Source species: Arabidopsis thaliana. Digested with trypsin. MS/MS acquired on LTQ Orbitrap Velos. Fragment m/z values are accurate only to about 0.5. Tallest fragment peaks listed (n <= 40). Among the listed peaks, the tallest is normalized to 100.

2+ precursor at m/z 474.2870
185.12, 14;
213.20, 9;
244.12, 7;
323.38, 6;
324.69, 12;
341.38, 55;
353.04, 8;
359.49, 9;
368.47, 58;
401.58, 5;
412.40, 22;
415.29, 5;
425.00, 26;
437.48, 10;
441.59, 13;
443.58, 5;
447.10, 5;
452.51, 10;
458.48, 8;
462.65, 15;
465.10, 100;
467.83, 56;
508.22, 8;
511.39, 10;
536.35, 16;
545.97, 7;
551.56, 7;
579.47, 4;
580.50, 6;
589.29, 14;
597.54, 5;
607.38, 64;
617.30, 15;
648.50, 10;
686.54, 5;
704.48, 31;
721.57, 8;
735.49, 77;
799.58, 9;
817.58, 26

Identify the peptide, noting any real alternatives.
#1 VLSHVAPPK (confidence 99%)

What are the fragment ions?
a2: 185.12
b2: 213.20
y2: 244.12
y3-H2O: 323.38
y6++: 324.69
y3: 341.38
y7-H2O++: 359.49
y7++: 368.47
y4: 412.40
y8++: 425.00
prec-H2O++: 465.10
y5: 511.39
b5: 536.35
a6: 579.47
b6: 607.38
y6: 648.50
b7-H2O: 686.54
b7: 704.48
y7: 735.49

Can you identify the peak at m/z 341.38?
That peak, m/z 341.38, is y3: the last 3 residues (PPK), charge 1+.

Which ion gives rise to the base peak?
Peak m/z 465.10 -> prec-H2O++: the whole peptide after loss of water.

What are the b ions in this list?
b2, b5, b6 and b7.

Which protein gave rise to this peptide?
Probable ADP-ribosylation factor GTPase-activating protein AGD9 (AGD9, Q9FIQ0), residues 257 to 265 (shared; other genes: 1).